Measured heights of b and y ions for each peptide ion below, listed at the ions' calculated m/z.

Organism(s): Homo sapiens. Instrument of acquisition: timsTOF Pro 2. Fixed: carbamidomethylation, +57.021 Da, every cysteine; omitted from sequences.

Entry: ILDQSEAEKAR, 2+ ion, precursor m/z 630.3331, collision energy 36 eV
• Mz=342.202 rel_int=77 annotation=b3
• Mz=374.251 rel_int=100 annotation=y3
• Mz=503.294 rel_int=65 annotation=y4
• Mz=557.293 rel_int=39 annotation=b5
• Mz=574.331 rel_int=28 annotation=y5
• Mz=686.336 rel_int=9 annotation=b6
• Mz=703.373 rel_int=63 annotation=y6
• Mz=790.405 rel_int=81 annotation=y7
• Mz=886.415 rel_int=22 annotation=b8
• Mz=918.464 rel_int=65 annotation=y8
• Mz=1033.491 rel_int=57 annotation=y9
• Mz=1085.547 rel_int=52 annotation=b10
• Mz=1146.575 rel_int=73 annotation=y10

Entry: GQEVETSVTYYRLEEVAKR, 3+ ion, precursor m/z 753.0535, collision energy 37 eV
• Mz=315.130 rel_int=37 annotation=b3
• Mz=414.198 rel_int=36 annotation=b4
• Mz=500.799 rel_int=33 annotation=y8²⁺
• Mz=543.241 rel_int=21 annotation=b5
• Mz=602.362 rel_int=31 annotation=y5
• Mz=644.289 rel_int=28 annotation=b6
• Mz=663.862 rel_int=93 annotation=y10²⁺
• Mz=714.386 rel_int=4 annotation=y11²⁺
• Mz=731.321 rel_int=26 annotation=b7
• Mz=763.920 rel_int=43 annotation=y12²⁺
• Mz=807.436 rel_int=33 annotation=y13²⁺
• Mz=857.960 rel_int=52 annotation=y14²⁺
• Mz=922.481 rel_int=65 annotation=y15²⁺
• Mz=972.015 rel_int=100 annotation=y16²⁺
• Mz=1000.590 rel_int=19 annotation=y8
• Mz=1036.537 rel_int=73 annotation=y17²⁺
• Mz=1100.566 rel_int=40 annotation=y18²⁺

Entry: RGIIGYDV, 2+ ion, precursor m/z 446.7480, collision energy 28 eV
• Mz=233.113 rel_int=98 annotation=y2
• Mz=327.214 rel_int=73 annotation=b3
• Mz=440.298 rel_int=87 annotation=b4
• Mz=497.319 rel_int=100 annotation=b5
• Mz=566.282 rel_int=90 annotation=y5
• Mz=660.383 rel_int=57 annotation=b6
• Mz=775.410 rel_int=73 annotation=b7